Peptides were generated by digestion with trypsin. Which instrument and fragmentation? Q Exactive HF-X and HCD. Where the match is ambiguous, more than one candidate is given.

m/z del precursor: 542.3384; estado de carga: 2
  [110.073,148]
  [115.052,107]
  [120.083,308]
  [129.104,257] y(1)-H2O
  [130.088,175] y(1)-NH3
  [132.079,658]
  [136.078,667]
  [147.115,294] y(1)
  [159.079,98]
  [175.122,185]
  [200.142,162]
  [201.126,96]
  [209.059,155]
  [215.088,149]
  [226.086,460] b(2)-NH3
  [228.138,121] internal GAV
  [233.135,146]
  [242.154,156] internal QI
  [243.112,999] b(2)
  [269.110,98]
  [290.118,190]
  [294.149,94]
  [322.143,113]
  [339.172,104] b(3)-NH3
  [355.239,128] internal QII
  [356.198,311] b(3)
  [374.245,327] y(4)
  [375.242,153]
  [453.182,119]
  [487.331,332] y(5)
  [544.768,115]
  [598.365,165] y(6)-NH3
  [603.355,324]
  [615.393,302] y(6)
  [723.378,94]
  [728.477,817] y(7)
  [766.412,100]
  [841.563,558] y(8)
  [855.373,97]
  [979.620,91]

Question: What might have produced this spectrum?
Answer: NQIIQIGAVK (almost certain)

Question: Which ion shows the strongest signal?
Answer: Ion: b(2). m/z: 243.112. Corresponds to the first 2 residues (NQ), charge 1+.

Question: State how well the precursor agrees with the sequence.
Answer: A theoretical m/z of 542.3297 puts the error at +16.1 ppm.

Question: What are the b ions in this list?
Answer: b2 and b3.

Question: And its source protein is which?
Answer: Putative DNA polymerase III subunit epsilon (BTBSAS_20074, A0A2X0QHY3, Brochothrix thermosphacta), residues 49 to 58 (not unique: other genes encoding it, 1).